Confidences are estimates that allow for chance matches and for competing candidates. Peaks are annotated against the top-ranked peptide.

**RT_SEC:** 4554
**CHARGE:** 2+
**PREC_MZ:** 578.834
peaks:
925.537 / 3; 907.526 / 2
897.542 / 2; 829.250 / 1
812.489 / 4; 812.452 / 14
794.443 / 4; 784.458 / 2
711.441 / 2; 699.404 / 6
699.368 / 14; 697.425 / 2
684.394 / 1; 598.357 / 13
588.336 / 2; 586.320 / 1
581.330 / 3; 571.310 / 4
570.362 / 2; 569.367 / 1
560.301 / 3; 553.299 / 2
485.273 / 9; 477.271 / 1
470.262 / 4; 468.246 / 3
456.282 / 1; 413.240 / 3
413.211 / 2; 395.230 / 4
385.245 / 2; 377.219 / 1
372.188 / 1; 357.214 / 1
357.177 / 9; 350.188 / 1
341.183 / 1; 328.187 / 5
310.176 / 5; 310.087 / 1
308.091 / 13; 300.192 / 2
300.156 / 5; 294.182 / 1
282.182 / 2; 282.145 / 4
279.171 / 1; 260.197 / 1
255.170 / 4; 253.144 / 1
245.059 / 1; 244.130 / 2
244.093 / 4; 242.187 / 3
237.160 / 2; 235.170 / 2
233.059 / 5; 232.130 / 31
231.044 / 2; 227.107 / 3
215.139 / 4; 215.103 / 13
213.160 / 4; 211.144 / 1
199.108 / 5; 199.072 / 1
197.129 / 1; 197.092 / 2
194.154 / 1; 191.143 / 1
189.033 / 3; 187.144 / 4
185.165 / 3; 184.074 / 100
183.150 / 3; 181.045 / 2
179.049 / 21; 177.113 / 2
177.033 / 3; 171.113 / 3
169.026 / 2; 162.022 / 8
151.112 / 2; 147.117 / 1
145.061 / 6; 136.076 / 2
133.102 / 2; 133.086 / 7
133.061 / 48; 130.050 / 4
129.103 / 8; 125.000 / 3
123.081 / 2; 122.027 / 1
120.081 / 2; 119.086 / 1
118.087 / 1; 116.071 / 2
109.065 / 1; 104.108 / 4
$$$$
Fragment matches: y1 (133.061), b2-18 (197.092), b2 (215.103), y2 (232.130), a3 (300.192), b3-18 (310.176), b3 (328.187), b6-18^2+ (341.183), b6^2+ (350.188), int(DQL) (357.177), int(LKD) (357.214), int(KDQ) (372.188), b4 (456.282), int(DQLI) (470.262), int(LKDQ) (485.273), b5-18 (553.299), b5 (571.310), b6 (699.368), a7 (784.458), b7-18 (794.443), b7 (812.452), a8 (897.542), b8-18 (907.526), b8 (925.537)
Shortlist:
1. [Acetyl]-ATLKDQLIVN [99%]
PTMs: acetylation on the N-terminus
Formula: C51H89N13O17
Calculated monoisotopic mass: 1155.6499 Da
Bonds covered: 8 of 9
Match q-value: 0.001
Protein: L-lactate dehydrogenase A chain (Ldha, P06151)
Protein positions: 2-11
Precursor neutral mass: 1155.653 Da

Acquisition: The sample originates from Mus musculus. Sample details: material: liver; strain: C57BL/KS; genotype: Lepr db/+; health: lean control; time: age 15 weeks. Peptides analyzed as is, no protease digest. The technique used to fragment the peptides was HCD.